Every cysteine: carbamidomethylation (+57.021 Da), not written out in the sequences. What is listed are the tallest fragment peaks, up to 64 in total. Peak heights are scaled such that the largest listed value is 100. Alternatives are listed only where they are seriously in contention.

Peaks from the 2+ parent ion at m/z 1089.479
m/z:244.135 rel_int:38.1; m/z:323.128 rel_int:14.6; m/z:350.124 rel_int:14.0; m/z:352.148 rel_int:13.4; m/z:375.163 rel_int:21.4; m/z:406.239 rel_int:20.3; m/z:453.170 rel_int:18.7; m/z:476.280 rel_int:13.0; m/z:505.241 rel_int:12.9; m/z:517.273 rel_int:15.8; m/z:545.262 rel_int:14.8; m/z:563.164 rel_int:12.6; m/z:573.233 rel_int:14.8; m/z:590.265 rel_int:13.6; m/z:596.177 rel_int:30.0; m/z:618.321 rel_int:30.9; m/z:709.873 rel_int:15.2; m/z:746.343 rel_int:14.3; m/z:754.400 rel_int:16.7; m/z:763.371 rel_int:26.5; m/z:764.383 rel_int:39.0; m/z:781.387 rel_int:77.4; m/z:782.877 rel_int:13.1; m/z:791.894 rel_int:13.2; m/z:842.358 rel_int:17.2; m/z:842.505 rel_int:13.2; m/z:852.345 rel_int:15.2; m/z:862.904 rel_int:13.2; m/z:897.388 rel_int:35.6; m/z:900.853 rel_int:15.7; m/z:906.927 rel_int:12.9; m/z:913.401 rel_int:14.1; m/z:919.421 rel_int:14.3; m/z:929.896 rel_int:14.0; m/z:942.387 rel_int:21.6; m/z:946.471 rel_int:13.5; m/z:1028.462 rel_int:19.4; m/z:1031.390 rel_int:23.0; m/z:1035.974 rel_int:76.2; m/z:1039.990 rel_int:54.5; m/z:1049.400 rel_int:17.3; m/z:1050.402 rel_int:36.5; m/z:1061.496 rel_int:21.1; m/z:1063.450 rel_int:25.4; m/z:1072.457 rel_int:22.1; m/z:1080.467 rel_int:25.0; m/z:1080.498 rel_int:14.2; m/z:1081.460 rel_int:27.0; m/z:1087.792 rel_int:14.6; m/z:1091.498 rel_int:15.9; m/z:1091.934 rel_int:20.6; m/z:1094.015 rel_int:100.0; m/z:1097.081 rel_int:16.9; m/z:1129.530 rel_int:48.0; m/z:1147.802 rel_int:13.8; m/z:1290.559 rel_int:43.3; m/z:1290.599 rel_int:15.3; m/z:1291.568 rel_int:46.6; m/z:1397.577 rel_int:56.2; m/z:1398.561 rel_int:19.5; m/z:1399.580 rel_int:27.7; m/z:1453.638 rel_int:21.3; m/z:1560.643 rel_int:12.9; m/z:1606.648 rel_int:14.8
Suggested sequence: STCSCPDLQPNGQDLGESGR [low]
Precursor neutral mass: 2176.943 Da
Ions assigned:
505.241 y5+
596.177 b5+
618.321 y6+
782.877 y15-H2O++
1031.390 b9-H2O+
1049.400 b9+
1080.467 p-H2O++
1129.530 y11+

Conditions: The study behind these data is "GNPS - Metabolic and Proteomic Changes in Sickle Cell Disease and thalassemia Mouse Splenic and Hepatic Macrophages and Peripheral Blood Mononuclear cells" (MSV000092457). Material from Mus musculus was analysed. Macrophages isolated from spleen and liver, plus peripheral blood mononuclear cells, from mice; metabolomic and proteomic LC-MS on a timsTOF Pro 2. The sample: material: spleen macrophages; health: beta-thalassemia; genotype: Hbbth3/+ (heterozygous beta1/beta2 globin deletion). Proteolysis was carried out with trypsin. Data acquired on timsTOF Pro 2.